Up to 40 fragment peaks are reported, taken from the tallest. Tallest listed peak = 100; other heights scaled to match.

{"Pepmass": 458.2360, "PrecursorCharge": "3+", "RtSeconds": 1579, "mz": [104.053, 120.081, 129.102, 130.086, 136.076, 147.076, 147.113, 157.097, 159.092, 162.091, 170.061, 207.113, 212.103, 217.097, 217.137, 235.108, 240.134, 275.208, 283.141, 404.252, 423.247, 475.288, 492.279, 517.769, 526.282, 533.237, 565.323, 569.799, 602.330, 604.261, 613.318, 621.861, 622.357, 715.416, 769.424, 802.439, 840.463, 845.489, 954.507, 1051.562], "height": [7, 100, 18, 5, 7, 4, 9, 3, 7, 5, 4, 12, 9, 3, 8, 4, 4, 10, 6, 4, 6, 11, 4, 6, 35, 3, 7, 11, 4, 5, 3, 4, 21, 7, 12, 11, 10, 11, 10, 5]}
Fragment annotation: y1 (147.113), y2 (275.208), y3 (404.252), y4 (475.288), y5 (622.357), y6 (769.424), y7 (840.463), y8 (954.507), y9 (1051.562), y9^2 (526.282), y10^2 (569.799), y11^2 (613.318), b2 (235.108), b5 (533.237), y1-18 (129.102), y1-17 (130.086), y9-17^2 (517.769), b2-18 (217.097), a2 (207.113), internal PN (212.103), internal PNA (283.141), immonium F (120.081)
Ranking: {"FSSPNAFFAEKK": "99%"}
Modifications: none
Monoisotopic mass: 1371.6823 Da
Error: +2.8 ppm
Explained intensity: 74%
Bonds covered: 11 of 11
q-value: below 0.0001
Source protein: Peptide chain release factor 3 (prfC, F0RA27)
Residues: 339-350

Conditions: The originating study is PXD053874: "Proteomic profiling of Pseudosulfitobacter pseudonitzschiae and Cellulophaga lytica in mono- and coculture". Species in the dataset: Cellulophaga lytica and Pseudosulfitobacter pseudonitzschiae. Conditions of this sample: material: cells from agar colonies; medium: RMAR agar (1.2% agar). enzyme=trypsin. Fragment spectra were generated by HCD and measured on Orbitrap Exploris 480.